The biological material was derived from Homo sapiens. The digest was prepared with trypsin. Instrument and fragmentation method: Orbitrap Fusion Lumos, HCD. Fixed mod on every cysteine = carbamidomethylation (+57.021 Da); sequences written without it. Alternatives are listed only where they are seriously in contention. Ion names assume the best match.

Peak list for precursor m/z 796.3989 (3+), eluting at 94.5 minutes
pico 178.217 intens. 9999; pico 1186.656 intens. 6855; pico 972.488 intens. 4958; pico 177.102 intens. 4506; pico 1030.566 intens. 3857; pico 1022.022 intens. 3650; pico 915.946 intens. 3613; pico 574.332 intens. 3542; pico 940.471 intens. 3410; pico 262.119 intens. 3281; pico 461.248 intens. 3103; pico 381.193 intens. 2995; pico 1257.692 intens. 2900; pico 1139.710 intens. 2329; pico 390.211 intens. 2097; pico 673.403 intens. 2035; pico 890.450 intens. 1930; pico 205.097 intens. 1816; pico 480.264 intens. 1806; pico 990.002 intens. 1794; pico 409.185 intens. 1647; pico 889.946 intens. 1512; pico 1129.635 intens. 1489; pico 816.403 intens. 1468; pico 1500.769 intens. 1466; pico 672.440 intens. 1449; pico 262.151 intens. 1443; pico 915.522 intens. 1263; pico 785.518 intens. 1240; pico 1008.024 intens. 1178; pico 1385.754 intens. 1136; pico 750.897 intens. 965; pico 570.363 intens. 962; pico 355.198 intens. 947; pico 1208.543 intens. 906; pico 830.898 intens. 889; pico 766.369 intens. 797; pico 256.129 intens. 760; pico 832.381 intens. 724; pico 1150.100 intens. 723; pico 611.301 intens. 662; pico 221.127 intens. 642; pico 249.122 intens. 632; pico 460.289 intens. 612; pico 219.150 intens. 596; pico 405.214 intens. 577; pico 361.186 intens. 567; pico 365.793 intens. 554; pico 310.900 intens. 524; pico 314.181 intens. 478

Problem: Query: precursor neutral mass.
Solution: Result 2386.175 Da; calc: (m/z − 1.00728) × 3.

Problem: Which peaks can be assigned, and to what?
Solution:
m/z 262.15: y2
m/z 390.21: y3
m/z 461.25: y4
m/z 574.33: y5
m/z 673.40: y6
m/z 1030.57: y8
m/z 1129.64: y9
m/z 1186.66: y10
m/z 1257.69: y11
m/z 1385.75: y12
m/z 1500.77: y13
m/z 750.90: y13^2+
m/z 816.40: y14^2+
m/z 889.95: y15^2+
m/z 940.47: y16^2+
m/z 990.00: y17^2+
m/z 205.10: b2
m/z 262.12: b3
m/z 409.19: b4
m/z 177.10: a2
m/z 381.19: a4
m/z 221.13: internal TF-CO
m/z 249.12: internal TF
m/z 405.21: internal GFVT
m/z 890.45: y15^2+ 13C

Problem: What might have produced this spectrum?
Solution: GFGFVTFMDQAGVDK[GG]VLAQSR (99%)

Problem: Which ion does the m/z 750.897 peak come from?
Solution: m/z 750.897 is labelled y13^2+, which refers to the last 13 residues (DQAGVDKVLAQSR), charge 2+.

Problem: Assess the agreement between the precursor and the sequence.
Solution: The calculated m/z comes out at 796.3986, for an error of +0.4 ppm.

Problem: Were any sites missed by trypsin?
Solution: No missed sites.